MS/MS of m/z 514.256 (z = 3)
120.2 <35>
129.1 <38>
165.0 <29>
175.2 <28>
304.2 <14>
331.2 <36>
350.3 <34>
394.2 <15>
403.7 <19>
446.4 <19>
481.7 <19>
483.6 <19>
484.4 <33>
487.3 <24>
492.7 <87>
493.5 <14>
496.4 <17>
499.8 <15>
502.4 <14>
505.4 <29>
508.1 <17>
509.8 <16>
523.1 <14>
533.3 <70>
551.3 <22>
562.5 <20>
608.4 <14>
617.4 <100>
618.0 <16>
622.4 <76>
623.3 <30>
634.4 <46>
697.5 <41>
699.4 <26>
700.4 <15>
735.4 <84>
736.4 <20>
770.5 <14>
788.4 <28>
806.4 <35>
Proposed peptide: RFC[Carbamidomethyl]SALATTSDGVR [0.99]
Formula: C63H105N21O22S
Calculated monoisotopic mass: 1539.7464 Da
Share of listed intensity explained: 55%
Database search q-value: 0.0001
Precursor neutral mass: 1539.746 Da
Order not fixed by the main ion series: R1-F2, C3-S4, L6-T9, G12-V13
Peak annotations: [(617.4, "y6-NH3"), (735.4, "y7 or b6"), (622.4, "b5"), (533.3, "y5"), (634.4, "y6 or b12²⁺"), (129.1, "a1"), (331.2, "y3"), (120.2, "imm. F"), (806.4, "y8 or b7"), (623.3, "b5+i"), (788.4, "b7-H2O or y8-H2O"), (175.2, "y1"), (551.3, "b4"), (403.7, "y8²⁺ or b7²⁺"), (446.4, "y4"), (304.2, "b2")]

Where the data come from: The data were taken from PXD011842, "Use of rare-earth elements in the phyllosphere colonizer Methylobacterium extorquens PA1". Species of origin: Methylorubrum extorquens PA1. Conditions of this sample: strain: PA1; material: bacterial cells. enzyme=trypsin. Fragmentation: HCD; instrument: Orbitrap Fusion. Fragments were measured at unit resolution, so match them within 0.5 m/z.